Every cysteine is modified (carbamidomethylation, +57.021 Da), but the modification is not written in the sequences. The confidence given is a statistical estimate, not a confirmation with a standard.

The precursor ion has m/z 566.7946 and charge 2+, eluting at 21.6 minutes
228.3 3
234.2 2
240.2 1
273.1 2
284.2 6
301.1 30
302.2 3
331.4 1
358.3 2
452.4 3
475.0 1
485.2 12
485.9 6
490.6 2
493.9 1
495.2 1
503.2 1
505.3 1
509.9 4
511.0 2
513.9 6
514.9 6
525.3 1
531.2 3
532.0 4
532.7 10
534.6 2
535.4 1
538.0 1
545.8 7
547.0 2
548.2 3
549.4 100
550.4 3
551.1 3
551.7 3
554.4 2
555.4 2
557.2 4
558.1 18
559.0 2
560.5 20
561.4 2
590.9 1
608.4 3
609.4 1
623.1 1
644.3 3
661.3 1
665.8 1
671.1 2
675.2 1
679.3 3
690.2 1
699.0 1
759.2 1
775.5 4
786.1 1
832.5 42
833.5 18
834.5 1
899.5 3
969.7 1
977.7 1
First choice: YHGMSPILSK (0.99)
Chemical formula: C51H81N13O14S
Precursor mass error: -0.0 ppm
Explained intensity: 32%
Bonds covered: 6 of 9
Neutral mass: 1131.575 Da
Order not fixed by the main ion series: P6-L8, S9-K10
Annotated peaks: 234.2 -> y2 | 301.1 -> b2 | 485.2 -> y9++ | 548.2 -> a5 | 557.2 -> y5 | 644.3 -> y6 | 775.5 -> y7 | 832.5 -> y8 | 833.5 -> y8 13C | 899.5 -> b8

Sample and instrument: Taxon: Eubacterium limosum. Anaerobic cultures harvested at OD600 0.45; cryogrinding, RIPA and urea/thiourea lysis, TCA precipitation, trypsin digestion; 2D LC (high-pH C18, 8 fractions, then low-pH C18) on Orbitrap Fusion with CID/ETD ion-trap MS2. Conditions of this sample: strain: ATCC 8486; material: cells; medium: defined medium with 50 mM proline betaine; treatment: growth substrate proline betaine. enzyme=trypsin. Note that the instrument was Orbitrap Fusion. Fragment m/z values are accurate only to about 0.5.